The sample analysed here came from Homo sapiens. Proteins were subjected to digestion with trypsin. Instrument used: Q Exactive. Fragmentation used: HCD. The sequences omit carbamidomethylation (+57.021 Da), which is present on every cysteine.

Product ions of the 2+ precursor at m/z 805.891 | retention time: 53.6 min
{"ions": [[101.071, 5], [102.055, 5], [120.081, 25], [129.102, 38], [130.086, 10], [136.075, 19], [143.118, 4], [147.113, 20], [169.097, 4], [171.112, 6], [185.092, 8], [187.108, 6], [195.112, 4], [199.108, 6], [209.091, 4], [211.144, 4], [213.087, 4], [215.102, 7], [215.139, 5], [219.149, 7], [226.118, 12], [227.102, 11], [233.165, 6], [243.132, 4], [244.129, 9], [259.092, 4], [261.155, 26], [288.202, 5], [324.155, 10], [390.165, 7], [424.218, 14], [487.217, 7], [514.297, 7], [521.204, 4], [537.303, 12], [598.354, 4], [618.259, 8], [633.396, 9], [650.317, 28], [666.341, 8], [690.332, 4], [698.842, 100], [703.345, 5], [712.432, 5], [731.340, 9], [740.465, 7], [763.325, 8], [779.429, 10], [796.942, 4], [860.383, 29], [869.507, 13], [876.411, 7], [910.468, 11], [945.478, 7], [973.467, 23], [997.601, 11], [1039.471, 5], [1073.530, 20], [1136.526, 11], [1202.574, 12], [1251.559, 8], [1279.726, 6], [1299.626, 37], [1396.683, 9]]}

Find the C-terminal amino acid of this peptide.
K (lysine).

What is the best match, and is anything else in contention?
#1 VDPPEYMLELYNK - firm, 99%

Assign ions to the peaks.
698.842 y11^2+ | 129.102 y1-H2O | 1299.626 y10 | 650.317 y10^2+ | 261.155 y2 | 147.113 y1 | 1073.530 y8 | 136.075 imm. Y | 424.218 y3 | 1202.574 y9 | 537.303 y4 | 227.102 int. PE | 910.468 y7 | 324.155 int. PPE | 130.086 y1-NH3 | 779.429 y6 | 1396.683 y11 | 731.340 int. PPEYML | 244.129 y2-NH3 | 666.341 y5 | 618.259 int. PPEYM | 185.092 int. DP-CO | 390.165 int. PEY | 487.217 int. PPEY | 215.102 b2 | 199.108 int. PE-CO | 187.108 a2 | 215.139 int. LE-CO | 102.055 imm. E | 195.112 int. PP | 521.204 int. PEYM | 690.332 y11-NH3^2+ | 243.132 int. LE | 213.087 int. DP | 209.091 int. PE-H2O

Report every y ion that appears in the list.
y1, y2, y3, y4, y5, y6, y7, y8, y9, y10 and y11.